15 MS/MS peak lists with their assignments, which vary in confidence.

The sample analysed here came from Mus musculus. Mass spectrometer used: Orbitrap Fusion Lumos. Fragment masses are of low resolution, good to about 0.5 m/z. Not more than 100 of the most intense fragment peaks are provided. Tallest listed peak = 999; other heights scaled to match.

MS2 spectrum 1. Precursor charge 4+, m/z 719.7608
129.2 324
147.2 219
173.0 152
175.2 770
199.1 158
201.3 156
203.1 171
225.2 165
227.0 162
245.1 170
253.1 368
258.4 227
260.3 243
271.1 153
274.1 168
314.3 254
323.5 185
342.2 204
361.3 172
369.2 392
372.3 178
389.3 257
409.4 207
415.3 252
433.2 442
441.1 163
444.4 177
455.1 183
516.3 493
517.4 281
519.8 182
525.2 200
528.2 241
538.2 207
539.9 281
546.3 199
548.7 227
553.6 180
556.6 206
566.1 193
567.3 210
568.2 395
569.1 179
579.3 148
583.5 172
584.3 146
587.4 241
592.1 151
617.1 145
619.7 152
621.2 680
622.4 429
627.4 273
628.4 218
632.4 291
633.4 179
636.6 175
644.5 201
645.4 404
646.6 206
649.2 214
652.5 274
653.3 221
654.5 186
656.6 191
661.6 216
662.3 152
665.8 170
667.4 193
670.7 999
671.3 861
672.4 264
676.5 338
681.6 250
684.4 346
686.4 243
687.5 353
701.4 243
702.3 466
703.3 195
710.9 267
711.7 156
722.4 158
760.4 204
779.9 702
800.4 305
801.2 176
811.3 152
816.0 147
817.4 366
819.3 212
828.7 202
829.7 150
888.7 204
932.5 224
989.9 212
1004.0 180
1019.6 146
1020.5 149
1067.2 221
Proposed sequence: no confident match

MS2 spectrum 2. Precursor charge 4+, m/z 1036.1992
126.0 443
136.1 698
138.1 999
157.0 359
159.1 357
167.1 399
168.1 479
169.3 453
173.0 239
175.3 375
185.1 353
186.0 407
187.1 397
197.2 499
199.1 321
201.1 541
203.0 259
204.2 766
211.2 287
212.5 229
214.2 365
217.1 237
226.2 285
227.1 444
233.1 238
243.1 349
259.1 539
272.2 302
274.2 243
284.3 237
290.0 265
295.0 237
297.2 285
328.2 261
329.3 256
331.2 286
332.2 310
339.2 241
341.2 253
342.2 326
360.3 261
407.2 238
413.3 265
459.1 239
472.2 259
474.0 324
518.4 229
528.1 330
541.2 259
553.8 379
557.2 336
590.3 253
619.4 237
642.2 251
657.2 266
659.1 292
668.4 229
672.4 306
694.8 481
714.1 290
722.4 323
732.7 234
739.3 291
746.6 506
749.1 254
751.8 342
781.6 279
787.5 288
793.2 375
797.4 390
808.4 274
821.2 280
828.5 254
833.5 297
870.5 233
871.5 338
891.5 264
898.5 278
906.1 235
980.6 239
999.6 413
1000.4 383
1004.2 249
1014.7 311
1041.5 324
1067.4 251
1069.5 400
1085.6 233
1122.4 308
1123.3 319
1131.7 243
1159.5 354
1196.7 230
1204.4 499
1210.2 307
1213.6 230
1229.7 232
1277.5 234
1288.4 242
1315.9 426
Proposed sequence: no confident match

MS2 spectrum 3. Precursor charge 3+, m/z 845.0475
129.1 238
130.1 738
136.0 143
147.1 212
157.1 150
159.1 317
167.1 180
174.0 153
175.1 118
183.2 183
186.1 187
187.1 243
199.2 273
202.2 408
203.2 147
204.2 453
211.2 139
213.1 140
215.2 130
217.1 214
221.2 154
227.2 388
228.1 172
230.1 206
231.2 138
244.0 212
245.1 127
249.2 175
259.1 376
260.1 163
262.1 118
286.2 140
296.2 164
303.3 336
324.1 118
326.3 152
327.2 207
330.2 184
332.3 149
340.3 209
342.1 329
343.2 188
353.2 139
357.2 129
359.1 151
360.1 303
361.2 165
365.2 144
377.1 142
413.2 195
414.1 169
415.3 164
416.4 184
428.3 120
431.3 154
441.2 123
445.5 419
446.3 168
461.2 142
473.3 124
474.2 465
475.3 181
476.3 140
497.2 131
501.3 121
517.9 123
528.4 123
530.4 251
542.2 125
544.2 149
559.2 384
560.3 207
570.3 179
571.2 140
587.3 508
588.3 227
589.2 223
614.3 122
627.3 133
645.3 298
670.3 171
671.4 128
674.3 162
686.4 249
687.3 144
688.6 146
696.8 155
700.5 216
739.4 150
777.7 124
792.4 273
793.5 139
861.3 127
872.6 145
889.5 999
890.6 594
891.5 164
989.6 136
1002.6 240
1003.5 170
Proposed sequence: NSGATFTEGSWS(ph)PELPFDNIVGK
Match probability: 0.85
Could also be: NSGATFTEGS(ph)WSPELPFDNIVGK (0.05)
The peaks do not settle the modification site.
From protein: Adenylate cyclase type 8 (Adcy8, P97490)
Species: Mus musculus
Assigned peaks (top candidate): 129.1 = y1-18, 130.1 = y1-17 or b3^2, 147.1 = y1, 159.1 = imm. W, 186.1 = y2-18, 187.1 = y2-17, 202.2 = b2, 204.2 = y2, 259.1 = b3, 286.2 = y3-17, 303.3 = y3, 330.2 = b4, 413.2 = b5-18, 416.4 = y4, 431.3 = b5, 445.5 = y8^2, 530.4 = y5, 645.3 = y6, 792.4 = y7, 793.5 = y7 iso1, 889.5 = y8, 890.6 = y8 iso1, 1002.6 = y9, 1003.5 = y9 iso1

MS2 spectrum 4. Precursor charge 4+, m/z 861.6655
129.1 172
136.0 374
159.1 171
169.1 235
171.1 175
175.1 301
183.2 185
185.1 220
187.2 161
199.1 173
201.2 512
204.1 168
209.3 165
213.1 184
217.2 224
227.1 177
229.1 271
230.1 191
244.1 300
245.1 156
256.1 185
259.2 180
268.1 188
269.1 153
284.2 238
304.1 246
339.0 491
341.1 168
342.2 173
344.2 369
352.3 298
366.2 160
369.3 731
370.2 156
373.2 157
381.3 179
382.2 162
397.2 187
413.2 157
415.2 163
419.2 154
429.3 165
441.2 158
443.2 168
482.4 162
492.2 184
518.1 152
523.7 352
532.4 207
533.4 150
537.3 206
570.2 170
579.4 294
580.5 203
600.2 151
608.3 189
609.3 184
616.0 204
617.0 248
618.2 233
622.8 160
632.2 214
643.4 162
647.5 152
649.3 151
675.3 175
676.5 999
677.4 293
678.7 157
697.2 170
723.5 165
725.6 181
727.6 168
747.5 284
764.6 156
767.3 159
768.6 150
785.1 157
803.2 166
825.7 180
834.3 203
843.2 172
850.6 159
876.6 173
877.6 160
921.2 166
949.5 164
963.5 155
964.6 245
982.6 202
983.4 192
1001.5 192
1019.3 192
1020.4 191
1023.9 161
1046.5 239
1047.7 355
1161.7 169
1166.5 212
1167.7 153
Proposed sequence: LSYGAFT(ph)NQIFASTSTDLPTSPTSEAPPLPPR
Match probability: 0.20
Could also be: LSYGAFTNQIFAS(ph)TSTDLPTSPTSEAPPLPPR (0.15); LSYGAFTNQIFASTSTDLPTS(ph)PTSEAPPLPPR (0.15); LSYGAFTNQIFASTS(ph)TDLPTSPTSEAPPLPPR (0.15); another sequence or form (0.35)
The peaks do not settle the modification site.
Assigned peaks (top candidate): 136.0 = imm. Y, 175.1 = y1, 183.2 = b2-18, 201.2 = b2, 339.0 = y6^2, 352.3 = y3-17, 369.3 = y3, 370.2 = y3 iso1, 482.4 = y4, 492.2 = b5, 579.4 = y5, 676.5 = y6, 677.4 = y6 iso1, 747.5 = y7, 876.6 = y8, 963.5 = y9, 982.6 = y19^2, 1161.7 = y11

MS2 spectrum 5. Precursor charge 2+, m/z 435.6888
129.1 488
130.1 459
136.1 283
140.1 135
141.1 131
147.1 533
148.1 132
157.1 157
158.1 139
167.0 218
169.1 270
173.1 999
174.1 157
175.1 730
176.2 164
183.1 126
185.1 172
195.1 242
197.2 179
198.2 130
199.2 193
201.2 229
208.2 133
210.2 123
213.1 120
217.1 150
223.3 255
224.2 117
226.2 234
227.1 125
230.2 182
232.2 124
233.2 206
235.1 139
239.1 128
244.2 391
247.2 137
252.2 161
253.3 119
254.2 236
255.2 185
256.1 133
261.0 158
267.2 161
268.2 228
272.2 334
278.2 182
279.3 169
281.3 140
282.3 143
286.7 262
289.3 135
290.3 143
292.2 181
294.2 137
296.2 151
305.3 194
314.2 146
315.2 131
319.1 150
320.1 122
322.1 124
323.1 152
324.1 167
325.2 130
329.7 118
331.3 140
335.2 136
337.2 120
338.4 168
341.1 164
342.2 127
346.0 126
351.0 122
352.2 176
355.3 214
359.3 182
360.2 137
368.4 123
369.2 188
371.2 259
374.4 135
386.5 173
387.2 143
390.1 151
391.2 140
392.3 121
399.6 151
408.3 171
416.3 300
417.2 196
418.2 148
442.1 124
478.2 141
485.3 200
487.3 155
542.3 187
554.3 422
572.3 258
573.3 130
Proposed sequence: GDAAT(ph)SLR
Match probability: 0.55
Could also be: GDAATS(ph)LR (0.20); another sequence or form (0.25)
The peaks do not settle the modification site.
Assigned peaks (top candidate): 173.1 = b2, 175.1 = y1, 226.2 = b3-18, 244.2 = b3

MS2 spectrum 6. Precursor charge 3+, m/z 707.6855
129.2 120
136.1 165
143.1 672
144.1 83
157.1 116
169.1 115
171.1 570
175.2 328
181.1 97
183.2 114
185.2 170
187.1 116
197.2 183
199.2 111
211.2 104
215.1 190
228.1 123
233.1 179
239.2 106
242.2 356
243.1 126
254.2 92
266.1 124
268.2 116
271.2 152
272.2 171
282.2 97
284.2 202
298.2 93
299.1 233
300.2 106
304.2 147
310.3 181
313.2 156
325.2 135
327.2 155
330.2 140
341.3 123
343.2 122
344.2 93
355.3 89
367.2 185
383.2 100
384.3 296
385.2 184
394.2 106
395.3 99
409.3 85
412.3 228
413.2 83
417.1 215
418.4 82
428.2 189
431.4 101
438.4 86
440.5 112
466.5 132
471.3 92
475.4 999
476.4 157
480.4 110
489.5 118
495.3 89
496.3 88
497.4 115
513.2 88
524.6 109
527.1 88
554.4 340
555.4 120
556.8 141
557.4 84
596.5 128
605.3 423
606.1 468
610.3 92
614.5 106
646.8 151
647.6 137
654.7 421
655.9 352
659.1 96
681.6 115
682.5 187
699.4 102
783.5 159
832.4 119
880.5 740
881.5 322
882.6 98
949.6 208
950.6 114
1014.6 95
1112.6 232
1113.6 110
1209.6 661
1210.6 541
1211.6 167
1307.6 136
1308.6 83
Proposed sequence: GLLGALTSTPYS(ph)PTQHLER
Match probability: 0.99
Could also be: none in contention
From protein: CYFIP-related Rac1 interactor B (Cyrib, Q921M7)
Species: Mus musculus
Assigned peaks: 136.1 = imm. Y, 143.1 = a2, 157.1 = y1-18, 171.1 = b2, 175.2 = y1, 284.2 = b3, 304.2 = y2, 341.3 = b4, 384.3 = a5, 412.3 = b5, 413.2 = b5 iso1, 475.4 = y8-98^2, 497.4 = a6, 554.4 = y4, 555.4 = y4 iso1, 606.1 = y9^2, 654.7 = y10^2, 655.9 = y11-98^2, 682.5 = y5, 699.4 = y12-98^2, 783.5 = y6, 880.5 = y7, 881.5 = y7 iso1, 949.6 = y8-98, 950.6 = y8-98 iso1, 1112.6 = y9-98, 1113.6 = y9-98 iso1, 1209.6 = y10-98, 1307.6 = y10, 1308.6 = y10 iso1

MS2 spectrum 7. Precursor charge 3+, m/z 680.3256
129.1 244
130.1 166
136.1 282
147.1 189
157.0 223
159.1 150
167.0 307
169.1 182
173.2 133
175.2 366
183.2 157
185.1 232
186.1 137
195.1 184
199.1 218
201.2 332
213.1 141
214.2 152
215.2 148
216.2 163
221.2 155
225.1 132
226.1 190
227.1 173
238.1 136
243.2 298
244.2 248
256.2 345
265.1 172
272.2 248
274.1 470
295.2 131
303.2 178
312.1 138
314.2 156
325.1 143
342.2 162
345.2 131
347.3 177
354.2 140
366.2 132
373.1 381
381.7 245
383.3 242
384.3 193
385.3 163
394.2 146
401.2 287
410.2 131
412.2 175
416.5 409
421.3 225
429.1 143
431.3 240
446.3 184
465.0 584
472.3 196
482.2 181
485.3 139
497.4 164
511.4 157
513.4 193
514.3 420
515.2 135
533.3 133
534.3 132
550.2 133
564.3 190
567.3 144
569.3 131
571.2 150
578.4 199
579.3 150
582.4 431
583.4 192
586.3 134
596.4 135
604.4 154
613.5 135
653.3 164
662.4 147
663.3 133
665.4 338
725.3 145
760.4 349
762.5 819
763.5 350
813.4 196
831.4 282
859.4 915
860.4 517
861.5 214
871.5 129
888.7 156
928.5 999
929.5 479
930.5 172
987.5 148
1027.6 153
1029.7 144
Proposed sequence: VNQSALEAVTPS(ph)PSFQQR
Match probability: 0.95
Could also be: none in contention
From protein: DCC-interacting protein 13-alpha (Appl1, Q8K3H0)
Species: Mus musculus
Assigned peaks: 175.2 = y1, 214.2 = b2, 303.2 = y2, 314.2 = a3, 342.2 = b3, 416.5 = y7-98^2, 429.1 = b4, 431.3 = y3, 564.3 = y9^2, 578.4 = y4, 613.5 = b6, 665.4 = y5, 762.5 = y6, 763.5 = y6 iso1, 813.4 = b8, 831.4 = y7-98, 928.5 = y8-98

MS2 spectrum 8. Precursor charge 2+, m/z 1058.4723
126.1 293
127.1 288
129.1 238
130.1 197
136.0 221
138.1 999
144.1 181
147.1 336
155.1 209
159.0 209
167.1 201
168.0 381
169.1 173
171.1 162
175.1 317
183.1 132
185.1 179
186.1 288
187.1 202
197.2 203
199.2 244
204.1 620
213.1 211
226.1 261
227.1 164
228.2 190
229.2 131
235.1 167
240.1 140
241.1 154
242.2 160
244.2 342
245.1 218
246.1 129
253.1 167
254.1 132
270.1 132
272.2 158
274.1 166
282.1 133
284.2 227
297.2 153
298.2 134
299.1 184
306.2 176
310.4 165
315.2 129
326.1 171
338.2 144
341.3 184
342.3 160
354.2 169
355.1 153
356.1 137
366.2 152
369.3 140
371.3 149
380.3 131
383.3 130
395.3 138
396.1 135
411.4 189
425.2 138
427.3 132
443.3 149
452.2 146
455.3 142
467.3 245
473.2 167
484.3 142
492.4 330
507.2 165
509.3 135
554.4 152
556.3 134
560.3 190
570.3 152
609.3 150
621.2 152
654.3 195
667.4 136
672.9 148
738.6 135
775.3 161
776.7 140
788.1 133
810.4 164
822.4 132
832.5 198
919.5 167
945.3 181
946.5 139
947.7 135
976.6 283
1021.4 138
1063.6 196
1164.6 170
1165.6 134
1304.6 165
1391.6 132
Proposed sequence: SGLGLGAASAS(ph)TSGSGPADSVMR
Match probability: 0.60
Could also be: SGLGLGAAS(ph)ASTSGSGPADSVMR (0.20); SGLGLGAASAST(ph)SGSGPADSVMR (0.05); S(ph)GLGLGAASASTSGSGPADSVMR (0.05)
The peaks do not settle the modification site.
From protein: Microtubule-associated protein 6 (Map6, Q7TSJ2)
Species: Mus musculus
Assigned peaks (top candidate): 175.1 = y1, 240.1 = b3-18, 297.2 = b4-18, 306.2 = y2, 315.2 = b4, 467.3 = b6-18, 492.4 = y4, 556.3 = b7, 609.3 = b8-18, 775.3 = y7, 832.5 = y8, 919.5 = y9, 976.6 = y10, 1063.6 = y11, 1164.6 = y12, 1165.6 = y12 iso1, 1304.6 = y14-98, 1391.6 = y15-98

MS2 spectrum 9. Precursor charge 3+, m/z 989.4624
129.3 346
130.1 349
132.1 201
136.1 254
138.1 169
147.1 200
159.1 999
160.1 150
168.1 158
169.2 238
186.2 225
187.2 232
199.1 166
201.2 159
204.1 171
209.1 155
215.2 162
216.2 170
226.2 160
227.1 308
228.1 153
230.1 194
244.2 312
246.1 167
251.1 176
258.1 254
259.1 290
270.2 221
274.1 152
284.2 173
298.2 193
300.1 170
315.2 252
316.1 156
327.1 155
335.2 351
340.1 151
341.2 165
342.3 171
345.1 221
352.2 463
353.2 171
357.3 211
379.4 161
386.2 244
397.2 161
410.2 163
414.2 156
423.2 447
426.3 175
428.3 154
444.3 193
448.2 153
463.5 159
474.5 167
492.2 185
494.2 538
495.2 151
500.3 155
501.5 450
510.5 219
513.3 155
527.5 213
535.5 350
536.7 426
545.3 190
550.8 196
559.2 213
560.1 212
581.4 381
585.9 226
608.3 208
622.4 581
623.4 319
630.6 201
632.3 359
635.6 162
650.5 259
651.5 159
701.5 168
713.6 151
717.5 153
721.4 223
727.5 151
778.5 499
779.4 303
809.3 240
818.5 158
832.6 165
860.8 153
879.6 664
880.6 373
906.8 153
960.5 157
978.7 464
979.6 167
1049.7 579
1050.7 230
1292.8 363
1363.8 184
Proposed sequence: DVHAASS(ph)PGTGGAAASWAGWAVTGVSSLTSK
Match probability: 0.80
Could also be: DVHAASSPGT(ph)GGAAASWAGWAVTGVSSLTSK (0.10); DVHAAS(ph)SPGTGGAAASWAGWAVTGVSSLTSK (0.10)
The peaks do not settle the modification site.
From protein: N-terminal kinase-like protein (Scyl1, Q9EQC5)
Species: Mus musculus
Assigned peaks (top candidate): 130.1 = y1-17, 147.1 = y1, 159.1 = imm. W, 187.2 = a2, 215.2 = b2, 216.2 = y2-18, 335.2 = y3, 352.2 = b3, 423.2 = b4, 448.2 = y4, 494.2 = b5, 495.2 = b5 iso1, 510.5 = b12-98^2, 535.5 = y5, 581.4 = b6, 622.4 = y6, 650.5 = b7-98, 721.4 = y7, 778.5 = y8, 779.4 = y8 iso1, 879.6 = y9, 880.6 = y9 iso1, 978.7 = y10, 979.6 = y10 iso1, 1049.7 = y11, 1050.7 = y11 iso1, 1292.8 = y13, 1363.8 = y14

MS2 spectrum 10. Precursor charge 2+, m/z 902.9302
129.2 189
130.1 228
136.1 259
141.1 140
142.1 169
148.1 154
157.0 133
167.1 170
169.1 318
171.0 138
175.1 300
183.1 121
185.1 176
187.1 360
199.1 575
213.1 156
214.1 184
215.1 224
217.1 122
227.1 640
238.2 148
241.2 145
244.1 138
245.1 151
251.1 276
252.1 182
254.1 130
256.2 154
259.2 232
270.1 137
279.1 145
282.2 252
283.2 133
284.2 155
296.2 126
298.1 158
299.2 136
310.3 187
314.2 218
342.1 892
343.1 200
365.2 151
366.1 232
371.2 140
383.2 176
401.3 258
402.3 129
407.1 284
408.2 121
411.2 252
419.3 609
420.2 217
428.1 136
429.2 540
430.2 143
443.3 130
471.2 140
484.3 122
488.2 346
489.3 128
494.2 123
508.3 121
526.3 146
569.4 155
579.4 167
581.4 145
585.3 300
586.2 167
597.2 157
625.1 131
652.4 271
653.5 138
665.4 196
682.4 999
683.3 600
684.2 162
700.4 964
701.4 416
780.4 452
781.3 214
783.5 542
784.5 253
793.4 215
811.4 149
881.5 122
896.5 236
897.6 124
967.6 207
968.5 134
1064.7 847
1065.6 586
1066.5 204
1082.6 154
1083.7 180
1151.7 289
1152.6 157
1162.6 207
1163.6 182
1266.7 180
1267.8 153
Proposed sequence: LTPEDSPALTPPS(ph)PFR
Match probability: 0.80
Could also be: LTPEDSPALT(ph)PPSPFR (0.15)
The peaks do not settle the modification site.
From protein: Metabotropic glutamate receptor 1 (Grm1, P97772)
Species: Mus musculus
Assigned peaks (top candidate): 175.1 = y1, 187.1 = a2, 215.1 = b2, 284.2 = a3, 401.3 = y3-18, 419.3 = y3, 420.2 = y3 iso1, 488.2 = y4-98, 489.3 = y4-98 iso1, 585.3 = y5-98, 586.2 = y4, 665.4 = y5-18, 682.4 = y6-98, 780.4 = y6, 781.3 = y6 iso1, 783.5 = y7-98, 784.5 = y7-98 iso1, 793.4 = b8-18, 811.4 = b8, 881.5 = y7, 896.5 = y8-98, 897.6 = y8-98 iso1, 967.6 = y9-98, 968.5 = y9-98 iso1, 1064.7 = y10-98, 1151.7 = y11-98, 1152.6 = y11-98 iso1, 1162.6 = y10, 1163.6 = y10 iso1, 1266.7 = y12-98, 1267.8 = y12-98 iso1

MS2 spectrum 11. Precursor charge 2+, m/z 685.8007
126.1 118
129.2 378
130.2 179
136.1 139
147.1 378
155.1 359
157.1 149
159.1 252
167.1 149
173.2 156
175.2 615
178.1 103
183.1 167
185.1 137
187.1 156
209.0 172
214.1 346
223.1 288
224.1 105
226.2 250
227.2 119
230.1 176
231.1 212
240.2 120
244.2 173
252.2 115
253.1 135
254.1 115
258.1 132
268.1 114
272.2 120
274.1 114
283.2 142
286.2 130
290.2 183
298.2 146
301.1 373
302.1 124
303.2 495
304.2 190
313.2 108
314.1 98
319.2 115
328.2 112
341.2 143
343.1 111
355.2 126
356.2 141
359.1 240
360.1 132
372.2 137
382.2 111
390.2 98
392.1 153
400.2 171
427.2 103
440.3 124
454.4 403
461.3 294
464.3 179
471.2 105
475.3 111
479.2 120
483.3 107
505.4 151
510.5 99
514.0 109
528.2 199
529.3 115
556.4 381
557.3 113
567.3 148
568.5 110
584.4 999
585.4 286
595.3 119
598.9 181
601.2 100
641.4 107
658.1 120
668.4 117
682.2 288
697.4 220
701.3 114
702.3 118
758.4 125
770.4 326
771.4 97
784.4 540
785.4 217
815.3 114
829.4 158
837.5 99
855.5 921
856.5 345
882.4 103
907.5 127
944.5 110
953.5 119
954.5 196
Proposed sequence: SSGSVASLPQS(ph)DR
Match probability: 0.95
Could also be: none in contention
From protein: CLIP-associating protein 2 (Clasp2, Q8BRT1)
Species: Mus musculus
Assigned peaks: 147.1 = a2, 157.1 = b2-18 or y1-18, 175.2 = y1 or b2, 214.1 = b3-18, 290.2 = y2, 301.1 = b4-18, 319.2 = b4, 390.2 = a5, 400.2 = b5-18, 471.2 = b6-18, 584.4 = y5-98, 682.2 = y5, 697.4 = y6-98, 784.4 = y7-98, 785.4 = y7-98 iso1, 855.5 = y8-98, 856.5 = y8-98 iso1, 882.4 = y7, 953.5 = y8, 954.5 = y9-98

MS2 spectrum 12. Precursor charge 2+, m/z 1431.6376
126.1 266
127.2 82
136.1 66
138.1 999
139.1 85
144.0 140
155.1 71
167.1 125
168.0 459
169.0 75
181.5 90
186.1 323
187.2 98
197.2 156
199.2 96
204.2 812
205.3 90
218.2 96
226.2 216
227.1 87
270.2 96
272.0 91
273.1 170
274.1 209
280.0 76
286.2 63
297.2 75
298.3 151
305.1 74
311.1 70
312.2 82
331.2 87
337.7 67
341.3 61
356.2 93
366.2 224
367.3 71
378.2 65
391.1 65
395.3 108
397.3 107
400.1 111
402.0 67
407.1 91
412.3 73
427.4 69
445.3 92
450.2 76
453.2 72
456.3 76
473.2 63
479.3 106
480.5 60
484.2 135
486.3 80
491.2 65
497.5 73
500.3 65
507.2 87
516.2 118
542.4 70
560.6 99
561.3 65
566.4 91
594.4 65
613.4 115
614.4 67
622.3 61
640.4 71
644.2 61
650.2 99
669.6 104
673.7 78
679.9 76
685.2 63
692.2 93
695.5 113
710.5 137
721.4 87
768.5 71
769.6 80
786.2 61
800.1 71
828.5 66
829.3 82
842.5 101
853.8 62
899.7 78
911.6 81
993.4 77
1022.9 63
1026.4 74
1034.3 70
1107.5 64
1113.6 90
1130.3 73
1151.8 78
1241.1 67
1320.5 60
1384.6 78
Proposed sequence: none found

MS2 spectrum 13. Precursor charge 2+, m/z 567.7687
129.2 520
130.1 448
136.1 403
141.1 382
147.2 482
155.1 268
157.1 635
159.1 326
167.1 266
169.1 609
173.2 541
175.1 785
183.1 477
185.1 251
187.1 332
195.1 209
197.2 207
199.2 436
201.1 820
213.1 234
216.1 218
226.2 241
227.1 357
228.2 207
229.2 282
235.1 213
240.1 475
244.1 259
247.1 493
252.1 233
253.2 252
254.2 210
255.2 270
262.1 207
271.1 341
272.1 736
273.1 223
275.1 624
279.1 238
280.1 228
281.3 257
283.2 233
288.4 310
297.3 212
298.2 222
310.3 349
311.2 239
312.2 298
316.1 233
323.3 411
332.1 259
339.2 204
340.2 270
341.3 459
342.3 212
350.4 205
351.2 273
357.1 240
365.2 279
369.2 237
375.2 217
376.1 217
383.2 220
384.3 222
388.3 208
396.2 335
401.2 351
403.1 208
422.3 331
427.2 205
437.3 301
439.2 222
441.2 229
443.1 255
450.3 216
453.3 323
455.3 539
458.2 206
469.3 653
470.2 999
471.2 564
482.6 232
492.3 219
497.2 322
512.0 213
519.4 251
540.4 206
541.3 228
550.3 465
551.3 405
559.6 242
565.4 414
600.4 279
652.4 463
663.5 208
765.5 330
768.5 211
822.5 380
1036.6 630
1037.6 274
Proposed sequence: no confident match

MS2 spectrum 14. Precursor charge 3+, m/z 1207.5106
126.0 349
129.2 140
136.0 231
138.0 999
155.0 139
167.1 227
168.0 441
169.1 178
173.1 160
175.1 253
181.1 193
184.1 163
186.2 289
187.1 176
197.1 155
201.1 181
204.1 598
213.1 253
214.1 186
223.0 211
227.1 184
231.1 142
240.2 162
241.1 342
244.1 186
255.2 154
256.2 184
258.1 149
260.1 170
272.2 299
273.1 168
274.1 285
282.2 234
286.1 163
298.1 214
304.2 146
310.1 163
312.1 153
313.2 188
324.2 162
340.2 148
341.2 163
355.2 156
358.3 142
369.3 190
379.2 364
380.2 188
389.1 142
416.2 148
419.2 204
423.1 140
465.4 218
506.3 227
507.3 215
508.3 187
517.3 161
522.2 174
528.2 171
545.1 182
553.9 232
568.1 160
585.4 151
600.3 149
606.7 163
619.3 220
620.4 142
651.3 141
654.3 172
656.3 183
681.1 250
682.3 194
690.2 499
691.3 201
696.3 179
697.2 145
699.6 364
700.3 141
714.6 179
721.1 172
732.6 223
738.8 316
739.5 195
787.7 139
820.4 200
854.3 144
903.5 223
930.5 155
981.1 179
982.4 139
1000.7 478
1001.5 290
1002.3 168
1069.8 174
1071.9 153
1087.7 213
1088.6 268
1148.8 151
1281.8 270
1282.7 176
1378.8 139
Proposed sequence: no confident match

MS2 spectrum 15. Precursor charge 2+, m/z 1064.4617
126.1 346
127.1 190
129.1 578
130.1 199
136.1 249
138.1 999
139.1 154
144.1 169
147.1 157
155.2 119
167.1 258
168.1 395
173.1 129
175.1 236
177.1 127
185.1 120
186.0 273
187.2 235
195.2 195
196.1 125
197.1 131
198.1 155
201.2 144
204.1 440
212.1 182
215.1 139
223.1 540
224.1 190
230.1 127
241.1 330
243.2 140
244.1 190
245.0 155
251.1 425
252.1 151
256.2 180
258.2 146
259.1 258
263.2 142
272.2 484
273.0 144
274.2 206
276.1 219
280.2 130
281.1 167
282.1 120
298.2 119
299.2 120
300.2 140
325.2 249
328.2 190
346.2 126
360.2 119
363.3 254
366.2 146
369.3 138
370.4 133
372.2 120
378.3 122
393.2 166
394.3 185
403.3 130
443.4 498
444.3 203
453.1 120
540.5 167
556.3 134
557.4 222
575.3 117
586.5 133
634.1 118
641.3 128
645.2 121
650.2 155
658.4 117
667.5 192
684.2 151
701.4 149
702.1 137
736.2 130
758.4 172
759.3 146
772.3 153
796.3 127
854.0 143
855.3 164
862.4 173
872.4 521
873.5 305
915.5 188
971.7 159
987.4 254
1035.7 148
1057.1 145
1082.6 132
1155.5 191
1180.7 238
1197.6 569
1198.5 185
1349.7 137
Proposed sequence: none found